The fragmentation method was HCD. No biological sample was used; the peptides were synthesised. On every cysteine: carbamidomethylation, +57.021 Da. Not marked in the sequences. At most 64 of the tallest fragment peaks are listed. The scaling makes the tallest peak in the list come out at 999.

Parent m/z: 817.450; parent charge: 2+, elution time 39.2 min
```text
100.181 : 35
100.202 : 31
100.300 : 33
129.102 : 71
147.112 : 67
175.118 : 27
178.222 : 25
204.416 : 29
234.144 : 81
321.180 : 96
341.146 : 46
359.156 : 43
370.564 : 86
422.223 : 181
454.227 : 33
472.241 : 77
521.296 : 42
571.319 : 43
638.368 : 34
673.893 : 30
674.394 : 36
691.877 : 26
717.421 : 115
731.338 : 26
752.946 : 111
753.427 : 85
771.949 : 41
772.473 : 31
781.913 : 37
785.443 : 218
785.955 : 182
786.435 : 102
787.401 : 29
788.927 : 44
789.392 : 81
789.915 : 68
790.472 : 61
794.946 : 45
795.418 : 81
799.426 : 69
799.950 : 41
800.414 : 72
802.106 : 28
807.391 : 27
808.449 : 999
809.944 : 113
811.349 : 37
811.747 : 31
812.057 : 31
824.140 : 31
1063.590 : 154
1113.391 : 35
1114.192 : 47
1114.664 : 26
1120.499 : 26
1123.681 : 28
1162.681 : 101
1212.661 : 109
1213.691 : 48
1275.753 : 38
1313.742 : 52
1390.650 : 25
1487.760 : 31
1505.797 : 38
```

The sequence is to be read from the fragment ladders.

A precursor at m/z 817.450 with charge 2+ means a neutral mass of 1632.885 Da.

y series read C-terminus first; origin at water plus a proton (19.018):
y1 147.112: +128.094 = K
y2 234.144: +87.032 = S
y3 321.180: +87.036 = S
y4 422.223: +101.043 = T
y5 521.296: +99.073 = V
y7 790.472: +269.176 = possibly L/I + R (order not shown)
y9 1063.590: +273.118 = possibly C(+57.02) + L/I, or S + W (order not shown)
y11 1275.753: +212.163 = possibly L/I + V (order not shown)
Spacing between the final y ion and MH+: 358.14 = a stretch of undetermined residues

Stepping through the b ions from the N-terminus, beginning from a proton (1.007):
b? 359.156: +358.149 = a stretch of undetermined residues
b? 472.241: +113.085 = L/I
b? 571.319: +99.078 = V
b? 731.338: +160.019 = C(+57.02)
b? 1212.661: +481.323 = a stretch of undetermined residues
b? 1487.760: +275.099 = possibly M(+15.99) + Q (order not shown)
Going from the last b ion to the whole peptide (MH+ minus water): 128.12 = K

The complement of y 790.472 lies 113.09 from b 731.338: L/I

These steps get as far as <358.149>LVCL<269.176>VTSSK, leaving the gaps open. Leu and Ile weigh the same, so both are written L.

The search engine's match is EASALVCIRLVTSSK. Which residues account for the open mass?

Gap 358.149 -> EASA (358.149)
Gap 269.176 -> RL (269.185)
Its calculated mass is 1632.887 Da, and the precursor gives 1632.885.

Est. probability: 0.99
Fragment annotation:
129.102 → y_1-H2O
147.112 → y_1
234.144 → y_2
321.180 → y_3
341.146 → b_4-H2O
359.156 → b_4
422.223 → y_4
454.227 → b_5-H2O
472.241 → b_5
521.296 → y_5
571.319 → b_6
638.368 → y_11 2+
673.893 → y_12 2+
674.394 → y_12 2+ 13C
691.877 → b_13-H2O 2+
717.421 → y_13 2+
731.338 → b_7
772.473 → y_7-H2O
790.472 → y_7
808.449 → precursor-H2O 2+
1063.590 → y_9
1162.681 → y_10
1212.661 → b_11
1275.753 → y_11
1313.742 → b_12
1487.760 → b_14